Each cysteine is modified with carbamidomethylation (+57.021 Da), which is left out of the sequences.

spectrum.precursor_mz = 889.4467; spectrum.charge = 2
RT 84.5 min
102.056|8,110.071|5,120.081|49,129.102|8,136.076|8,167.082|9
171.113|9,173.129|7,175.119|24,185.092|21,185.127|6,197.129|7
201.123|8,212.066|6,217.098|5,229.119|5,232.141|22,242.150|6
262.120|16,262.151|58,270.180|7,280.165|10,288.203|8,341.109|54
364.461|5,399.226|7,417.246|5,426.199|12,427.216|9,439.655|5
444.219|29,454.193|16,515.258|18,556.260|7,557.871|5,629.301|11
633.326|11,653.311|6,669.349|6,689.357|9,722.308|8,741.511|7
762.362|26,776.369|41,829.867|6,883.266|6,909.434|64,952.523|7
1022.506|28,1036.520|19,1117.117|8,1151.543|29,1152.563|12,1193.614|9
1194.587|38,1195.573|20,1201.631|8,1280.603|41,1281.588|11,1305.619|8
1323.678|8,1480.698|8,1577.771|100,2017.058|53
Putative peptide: LSPSLEELFESEEIR (near certain)
PTMs: none
Theoretical neutral mass: 1776.8782 Da
Precursor mass error: +0.4 ppm
Matched intensity: 38%
From protein: RE01365p (nmdyn-D7, Q8SZV8)
Residues: 198-212
Organism: Drosophila melanogaster
Neutral mass: 1776.879 Da
Residues whose order the peaks leave open: L1-S2, P3-L5, S11-E12
Marked peaks:
ion	m/z
y1	175.119
y2	288.203
y3	417.246
y5	633.326
y6	762.362
y7	909.434
y8	1022.506
y10	1280.603
y13	1577.771
b2	201.123
b3-18	280.165
a2	173.129
a3	270.180
PSLE internal	427.216
PSLEE internal	556.260
PSLEEL internal	669.349
immonium E	102.056
immonium F	120.081

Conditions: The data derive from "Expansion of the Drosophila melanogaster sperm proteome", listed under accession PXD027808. Material from Drosophila melanogaster was analysed. Proteomic analysis of sperm isolated from seminal vesicles of Drosophila melanogaster males to expand the sperm proteome. Sperm came from 7-day-old virgin and mated males, about 300 males pooled per replicate, with two biological replicates per condition planned. Enzyme used for proteolysis: trypsin. The instrument used was Q Exactive.